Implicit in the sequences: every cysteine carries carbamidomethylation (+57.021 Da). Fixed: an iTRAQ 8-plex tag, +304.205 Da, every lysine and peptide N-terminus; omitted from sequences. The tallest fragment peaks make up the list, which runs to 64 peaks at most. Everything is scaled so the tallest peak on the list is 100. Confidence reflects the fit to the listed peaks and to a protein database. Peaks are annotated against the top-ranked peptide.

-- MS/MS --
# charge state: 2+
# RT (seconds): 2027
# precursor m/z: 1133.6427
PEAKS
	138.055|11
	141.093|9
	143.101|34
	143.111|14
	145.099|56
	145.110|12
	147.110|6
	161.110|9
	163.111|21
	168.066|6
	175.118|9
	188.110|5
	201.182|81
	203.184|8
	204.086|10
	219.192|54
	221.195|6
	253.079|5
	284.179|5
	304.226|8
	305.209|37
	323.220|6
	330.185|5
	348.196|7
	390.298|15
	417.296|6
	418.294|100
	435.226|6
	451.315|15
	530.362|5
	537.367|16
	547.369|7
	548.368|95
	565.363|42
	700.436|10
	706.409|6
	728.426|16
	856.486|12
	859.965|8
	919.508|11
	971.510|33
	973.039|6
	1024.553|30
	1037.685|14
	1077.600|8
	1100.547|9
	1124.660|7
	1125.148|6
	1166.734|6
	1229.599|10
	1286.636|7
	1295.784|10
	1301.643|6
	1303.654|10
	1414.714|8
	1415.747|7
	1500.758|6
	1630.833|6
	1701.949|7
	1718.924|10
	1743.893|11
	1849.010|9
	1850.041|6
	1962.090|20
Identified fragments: y(1) (451.315) | y(2) (548.368) | y(4) (1037.685) | y(5) (1166.734) | y(6) (1295.784) | y(9) (1701.949) | y(10) (1849.010) | b(1) (418.294) | b(2) (565.363) | b(3) (728.426) | b(4) (856.486) | b(5) (971.510) | b(6) (1100.547) | b(7) (1229.599) | b(8) (1286.636) | b(9) (1718.924) | b(9)++ (859.965) | y(2)-H2O (530.362) | a(1) (390.298) | a(2) (537.367) | a(3) (700.436) | p-H2O++ (1124.660) | p-NH3++ (1125.148) | whole tag (305.209)
Ranked matches:
* LFYQDEEGKPK - very strong
Theoretical neutral mass: 2265.2773 Da; Explained intensity: 48%; Bonds covered: 10 of 10; Protein match: Collagen alpha-1(V) chain (C7M84_020993, A0A423SAL8); Protein's organism: Penaeus vannamei

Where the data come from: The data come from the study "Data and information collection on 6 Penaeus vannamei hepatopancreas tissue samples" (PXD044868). Sample origin: Penaeus vannamei. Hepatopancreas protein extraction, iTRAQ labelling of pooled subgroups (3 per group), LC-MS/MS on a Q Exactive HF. Experimental condition: material: hepatopancreas; treatment: white spot syndrome virus infection; time: 12 h post infection. The protein sample was treated with trypsin for digestion. The measurements were made on Q Exactive HF.